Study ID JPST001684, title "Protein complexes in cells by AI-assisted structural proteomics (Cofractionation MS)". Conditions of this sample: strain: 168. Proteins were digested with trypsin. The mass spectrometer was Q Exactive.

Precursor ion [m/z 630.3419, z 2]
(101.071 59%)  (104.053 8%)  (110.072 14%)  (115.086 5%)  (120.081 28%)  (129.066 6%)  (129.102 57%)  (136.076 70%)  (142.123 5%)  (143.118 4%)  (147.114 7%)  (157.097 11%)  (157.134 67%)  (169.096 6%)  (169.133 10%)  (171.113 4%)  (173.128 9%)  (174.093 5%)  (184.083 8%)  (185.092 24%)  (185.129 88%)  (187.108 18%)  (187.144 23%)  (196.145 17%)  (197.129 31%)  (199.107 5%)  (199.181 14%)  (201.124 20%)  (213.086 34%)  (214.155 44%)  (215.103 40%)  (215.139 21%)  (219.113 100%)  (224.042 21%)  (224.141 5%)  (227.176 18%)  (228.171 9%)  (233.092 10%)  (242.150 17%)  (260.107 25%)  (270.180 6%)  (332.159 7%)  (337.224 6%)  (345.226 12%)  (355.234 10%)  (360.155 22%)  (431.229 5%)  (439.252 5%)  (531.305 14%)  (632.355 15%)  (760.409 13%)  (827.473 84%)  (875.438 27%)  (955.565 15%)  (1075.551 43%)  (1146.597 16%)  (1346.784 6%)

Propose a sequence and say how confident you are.
  LALSDQTWGLR (high)

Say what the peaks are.
185.129 b2, 157.134 a2, 101.071 Q immonium, 1075.551 y9, 875.438 y7, 1146.597 y10, 632.355 y5, 531.305 y4, 760.409 y6, 345.226 y3

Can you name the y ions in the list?
y3, y4, y5, y6, y7, y9 and y10.

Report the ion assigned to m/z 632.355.
The peak at m/z 632.355 is y5: the last 5 residues (TWGLR), charge 1+.